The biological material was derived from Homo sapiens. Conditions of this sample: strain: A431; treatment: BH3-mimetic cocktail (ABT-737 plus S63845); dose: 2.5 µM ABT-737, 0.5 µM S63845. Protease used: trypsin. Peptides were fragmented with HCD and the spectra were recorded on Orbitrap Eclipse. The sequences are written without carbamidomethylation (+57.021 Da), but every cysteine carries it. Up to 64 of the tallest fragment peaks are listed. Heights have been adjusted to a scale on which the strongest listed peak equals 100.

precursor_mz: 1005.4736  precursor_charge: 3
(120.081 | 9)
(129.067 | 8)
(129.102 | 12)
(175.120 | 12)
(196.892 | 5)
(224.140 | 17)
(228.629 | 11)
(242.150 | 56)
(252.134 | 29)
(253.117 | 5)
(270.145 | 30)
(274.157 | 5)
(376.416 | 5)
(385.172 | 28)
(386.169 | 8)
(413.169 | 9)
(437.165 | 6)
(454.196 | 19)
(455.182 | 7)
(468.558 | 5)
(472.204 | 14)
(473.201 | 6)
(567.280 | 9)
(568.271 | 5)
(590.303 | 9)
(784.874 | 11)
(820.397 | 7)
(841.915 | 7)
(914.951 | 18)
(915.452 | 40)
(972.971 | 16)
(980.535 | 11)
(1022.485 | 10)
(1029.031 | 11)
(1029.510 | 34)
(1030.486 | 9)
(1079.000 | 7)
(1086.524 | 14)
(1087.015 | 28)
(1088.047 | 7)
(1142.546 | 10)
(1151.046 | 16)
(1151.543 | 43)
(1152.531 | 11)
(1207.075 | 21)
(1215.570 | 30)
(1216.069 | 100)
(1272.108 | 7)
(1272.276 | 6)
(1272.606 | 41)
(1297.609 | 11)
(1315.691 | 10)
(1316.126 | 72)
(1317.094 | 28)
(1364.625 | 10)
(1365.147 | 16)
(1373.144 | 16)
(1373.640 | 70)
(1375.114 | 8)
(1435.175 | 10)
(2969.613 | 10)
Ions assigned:
y1	175.12
y5	590.30
y7	820.40
y9	1022.49
y11	1297.61
y13++	784.87
y15++	914.95
y18++	1086.52
y19++	1151.05
y20++	1215.57
y21++	1272.11
y23++	1373.14
b2	270.15
b3	385.17
b4	472.20
y10-H2O	1151.54
y10-NH3	1152.53
y19-NH3++	1142.55
y23-NH3++	1364.63
b2-H2O	252.13
b2-NH3	253.12
b4-H2O	454.20
b4-NH3	455.18
b5-H2O	567.28
b5-NH3	568.27
a1	129.07
a2	242.15
imm F	120.08
y15++ M+1	915.45
Leading candidate: [Acetyl]-NLDSLEEDLDFLRDQFTTTEVNMAR
Assignment confidence: 75%
Alternative assignments: none
Measured neutral mass: 3013.399 Da